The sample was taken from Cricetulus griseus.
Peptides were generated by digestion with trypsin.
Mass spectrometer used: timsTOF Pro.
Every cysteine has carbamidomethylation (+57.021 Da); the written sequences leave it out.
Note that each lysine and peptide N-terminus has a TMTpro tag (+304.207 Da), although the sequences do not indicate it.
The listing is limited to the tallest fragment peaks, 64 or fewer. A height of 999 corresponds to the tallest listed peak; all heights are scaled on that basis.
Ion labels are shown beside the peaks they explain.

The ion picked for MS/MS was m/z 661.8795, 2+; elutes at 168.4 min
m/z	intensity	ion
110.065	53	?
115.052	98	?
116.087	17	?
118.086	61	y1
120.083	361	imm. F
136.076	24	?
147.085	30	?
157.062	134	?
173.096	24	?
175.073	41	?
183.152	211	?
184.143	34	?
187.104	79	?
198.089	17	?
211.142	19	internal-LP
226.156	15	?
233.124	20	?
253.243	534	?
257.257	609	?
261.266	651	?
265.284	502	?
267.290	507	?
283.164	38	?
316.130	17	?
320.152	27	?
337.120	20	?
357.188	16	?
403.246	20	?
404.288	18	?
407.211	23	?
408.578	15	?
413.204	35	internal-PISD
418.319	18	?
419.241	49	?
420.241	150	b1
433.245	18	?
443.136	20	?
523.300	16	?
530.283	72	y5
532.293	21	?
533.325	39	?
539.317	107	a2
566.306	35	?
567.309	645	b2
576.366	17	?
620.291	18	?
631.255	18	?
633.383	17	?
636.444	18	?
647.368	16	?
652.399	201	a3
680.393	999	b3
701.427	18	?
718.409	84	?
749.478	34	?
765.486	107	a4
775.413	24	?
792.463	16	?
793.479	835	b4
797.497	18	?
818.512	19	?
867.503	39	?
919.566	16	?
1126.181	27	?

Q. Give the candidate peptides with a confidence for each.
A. DFILPISDV [0.90]